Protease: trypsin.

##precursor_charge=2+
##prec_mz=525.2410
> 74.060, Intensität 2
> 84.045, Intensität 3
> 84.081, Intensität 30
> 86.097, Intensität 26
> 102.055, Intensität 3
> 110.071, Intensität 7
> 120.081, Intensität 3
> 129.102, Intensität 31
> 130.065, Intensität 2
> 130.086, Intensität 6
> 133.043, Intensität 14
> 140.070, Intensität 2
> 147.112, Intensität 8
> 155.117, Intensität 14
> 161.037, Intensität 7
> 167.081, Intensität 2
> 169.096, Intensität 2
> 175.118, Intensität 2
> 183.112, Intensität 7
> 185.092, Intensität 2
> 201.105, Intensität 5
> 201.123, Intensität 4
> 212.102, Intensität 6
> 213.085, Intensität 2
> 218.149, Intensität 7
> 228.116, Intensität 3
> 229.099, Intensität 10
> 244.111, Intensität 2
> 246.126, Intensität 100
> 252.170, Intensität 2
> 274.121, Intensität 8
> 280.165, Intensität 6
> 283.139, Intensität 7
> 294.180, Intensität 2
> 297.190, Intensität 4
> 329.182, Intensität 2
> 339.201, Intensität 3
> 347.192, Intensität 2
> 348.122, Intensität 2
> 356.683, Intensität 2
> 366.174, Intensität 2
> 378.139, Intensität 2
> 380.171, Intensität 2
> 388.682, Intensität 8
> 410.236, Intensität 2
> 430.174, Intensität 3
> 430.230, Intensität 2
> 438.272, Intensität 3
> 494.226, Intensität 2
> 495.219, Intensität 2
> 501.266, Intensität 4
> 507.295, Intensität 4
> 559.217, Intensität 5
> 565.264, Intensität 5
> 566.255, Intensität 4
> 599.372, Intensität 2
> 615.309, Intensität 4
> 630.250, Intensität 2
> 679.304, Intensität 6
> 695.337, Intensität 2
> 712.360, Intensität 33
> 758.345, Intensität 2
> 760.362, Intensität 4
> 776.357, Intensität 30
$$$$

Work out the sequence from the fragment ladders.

Precursor (2+) at m/z 525.2410: neutral mass 1048.467 Da.

y ladder, read from the C-terminal end, beginning with water plus a proton (19.018):
y1 147.112: +128.094 = K
y2 218.149: +71.037 = A
y3 347.192: +129.043 = E
y4 494.226: +147.034 = M(+15.99)
y5 565.264: +71.038 = A
y6 679.304: +114.040 = N
y7 776.357: +97.053 = P
MH+ minus the last y ion: 273.12 = a gap that may be C(+57.02) + L/I, or S + W (this step gives no order)

Combined: (273.12 Da)PNAM[Oxidation]EAK. These steps give only the mass of each gap.

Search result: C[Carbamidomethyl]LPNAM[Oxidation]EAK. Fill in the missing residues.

273.12 Da is C[Carbamidomethyl]L, whose residues add up to 273.115.
Its calculated mass is 1048.468 Da, and the precursor gives 1048.467.

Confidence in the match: 99%
Peak assignments:
ion	m/z
a2	246.126
y7-CH4SO	712.360
y1-H2O	129.102
y7	776.357
Imm-K-NH3	84.081
Imm-L/I	86.097
a1	133.043
y1	147.112
b2	274.121
y7++	388.682
y2	218.149
int PNA	283.139
int PN	212.102
y6	679.304
y1-NH3	130.086
int PNAM[Oxidation]E	559.217
y5	565.264
y2-NH3	201.123
y6-CH4SO	615.309
y5-CH4SO	501.266
int PNAM[Oxidation]	430.174
Imm-E	102.055
Imm-E-H2O	84.045
y4	494.226
y7-H2O	758.345
y7-CH4SO++	356.683
int PNAM[Oxidation]EA	630.250
y4-CH4SO	430.230
y3-H2O	329.182
y3	347.192
int AM[Oxidation]E	348.122
y7-NH3++	380.171